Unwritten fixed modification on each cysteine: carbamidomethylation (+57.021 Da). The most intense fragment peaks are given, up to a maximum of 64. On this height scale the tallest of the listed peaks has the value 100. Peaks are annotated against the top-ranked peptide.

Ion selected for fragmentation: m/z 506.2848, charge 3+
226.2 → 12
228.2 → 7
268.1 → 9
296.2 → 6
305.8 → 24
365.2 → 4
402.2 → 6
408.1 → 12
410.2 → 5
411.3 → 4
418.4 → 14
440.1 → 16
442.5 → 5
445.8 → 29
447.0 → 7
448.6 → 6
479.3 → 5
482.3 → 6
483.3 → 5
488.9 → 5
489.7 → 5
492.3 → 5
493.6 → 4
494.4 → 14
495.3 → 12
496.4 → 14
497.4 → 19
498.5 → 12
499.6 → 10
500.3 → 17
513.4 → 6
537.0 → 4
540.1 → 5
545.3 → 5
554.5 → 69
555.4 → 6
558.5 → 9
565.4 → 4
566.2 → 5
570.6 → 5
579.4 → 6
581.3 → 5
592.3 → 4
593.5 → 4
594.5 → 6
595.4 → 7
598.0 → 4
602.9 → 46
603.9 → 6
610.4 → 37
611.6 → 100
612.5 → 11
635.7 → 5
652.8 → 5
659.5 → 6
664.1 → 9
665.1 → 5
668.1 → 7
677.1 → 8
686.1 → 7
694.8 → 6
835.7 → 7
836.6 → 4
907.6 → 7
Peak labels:
- a(3), 268.1
- b(3), 296.2
- y(6)++, 305.8
- y(12)+++, 408.1
- b(4), 410.2
- y(8)++, 418.4
- b(5)-H2O, 479.3
- y(5)-NH3, 496.4
- b(5), 497.4
- parent-H2O+++, 500.3
- y(5), 513.4
- y(11)++, 554.5
- y(6), 610.4
- y(12)++, 611.6
- y(13)++, 668.1
- b(14)++, 686.1
- y(8), 835.7
- y(8) M+1, 836.6
- b(9), 907.6
Leading candidate: [-17.0265]-QAINSGKPKPPPATK
Confidence: very high, 99%
Modified residues: cyclisation to pyroglutamate on the N-terminus | Chemical formula: C68H113N19O20 | Monoisotopic mass: 1515.8409 Da

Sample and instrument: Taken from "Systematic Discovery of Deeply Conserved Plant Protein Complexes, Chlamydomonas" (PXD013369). Sample organism: Chlamydomonas reinhardtii. Protease used: trypsin. Low-resolution MS/MS; allow 0.5 m/z on fragment masses.